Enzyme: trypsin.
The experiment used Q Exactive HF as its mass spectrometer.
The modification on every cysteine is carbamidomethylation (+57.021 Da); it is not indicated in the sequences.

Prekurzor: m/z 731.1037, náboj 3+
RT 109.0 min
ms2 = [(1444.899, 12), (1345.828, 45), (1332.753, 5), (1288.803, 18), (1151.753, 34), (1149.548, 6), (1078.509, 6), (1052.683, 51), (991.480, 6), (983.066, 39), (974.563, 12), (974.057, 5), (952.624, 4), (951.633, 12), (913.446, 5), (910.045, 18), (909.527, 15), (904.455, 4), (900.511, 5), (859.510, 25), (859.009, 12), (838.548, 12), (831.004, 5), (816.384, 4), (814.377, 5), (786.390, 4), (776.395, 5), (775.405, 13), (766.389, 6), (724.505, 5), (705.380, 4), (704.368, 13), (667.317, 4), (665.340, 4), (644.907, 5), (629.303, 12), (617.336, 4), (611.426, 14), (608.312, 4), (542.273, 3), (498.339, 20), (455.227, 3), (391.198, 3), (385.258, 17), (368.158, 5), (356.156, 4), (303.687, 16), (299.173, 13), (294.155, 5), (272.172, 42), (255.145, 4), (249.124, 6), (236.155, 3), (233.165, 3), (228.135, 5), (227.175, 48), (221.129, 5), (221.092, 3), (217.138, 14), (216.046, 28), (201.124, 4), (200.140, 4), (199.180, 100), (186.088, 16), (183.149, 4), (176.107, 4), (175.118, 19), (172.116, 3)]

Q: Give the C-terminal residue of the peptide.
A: R = arginine.

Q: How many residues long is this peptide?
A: 21 residues long.

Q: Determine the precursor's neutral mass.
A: 2190.289 Da [(m/z − 1.00728) × 3].

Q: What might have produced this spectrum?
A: IIFTGGGTVGHVTLNLLLIPR
Estimated confidence: almost certain, 99%

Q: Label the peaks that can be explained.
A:
y1	175.118
a2	199.180
internal-LN-CO	200.140
internal-TV	201.124
internal-FT-CO	221.129
b2	227.175
internal-LN	228.135
internal-FT	249.124
y2-NH3	255.145
y2	272.172
internal-VGH	294.155
y3	385.258
y4	498.339
y5	611.426
y11++	644.907
y6	724.505
y7	838.548
y17++	859.009
y17++ iso1	859.510
y18++	909.527
y8	951.633
y19-H2O++	974.057
y19-NH3++	974.563
y19++	983.066
y9	1052.683
y10	1151.753
y11	1288.803
y12	1345.828
y13	1444.899

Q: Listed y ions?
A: y1, y2, y3, y4, y5, y6, y7, y8, y9, y10, y11, y12, y13, y17, y18 and y19.

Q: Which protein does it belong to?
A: UDP-N-acetylglucosamine--N-acetylmuramyl-(pentapeptide) pyrophosphoryl-undecaprenol N-acetylglucosamine transferase (murG, Q8DVE2), residues 6 to 26.